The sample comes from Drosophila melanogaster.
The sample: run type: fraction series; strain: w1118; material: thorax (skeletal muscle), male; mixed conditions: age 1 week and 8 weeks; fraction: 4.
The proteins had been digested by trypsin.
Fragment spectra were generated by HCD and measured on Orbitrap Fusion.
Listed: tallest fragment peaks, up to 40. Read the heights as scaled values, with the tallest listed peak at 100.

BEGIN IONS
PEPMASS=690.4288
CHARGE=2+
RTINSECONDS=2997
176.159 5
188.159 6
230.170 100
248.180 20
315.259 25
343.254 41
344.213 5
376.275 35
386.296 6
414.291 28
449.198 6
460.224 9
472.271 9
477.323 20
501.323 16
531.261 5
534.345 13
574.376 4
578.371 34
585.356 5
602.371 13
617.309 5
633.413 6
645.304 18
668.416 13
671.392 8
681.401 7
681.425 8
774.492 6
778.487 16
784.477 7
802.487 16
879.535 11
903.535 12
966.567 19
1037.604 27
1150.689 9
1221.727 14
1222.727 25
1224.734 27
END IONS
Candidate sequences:
1. [+229.1629]-LASTSLTTK[+229.1629], 50%
2. [+229.1629]-LASTSITTK[+229.1629], 50%
Annotation, assuming the first:
cleaved tag 230.170
a1 315.259
b1 343.254
y1 376.275
a2 386.296
b2 414.291
y2 477.323
b3 501.323
a4 574.376
y3 578.371
b4 602.371
b5-H2O 671.392
parent-H2O++ 681.425
a6 774.492
y5 778.487
b6-H2O 784.477
b6 802.487
y6 879.535
b7 903.535
y7 966.567
y8 1037.604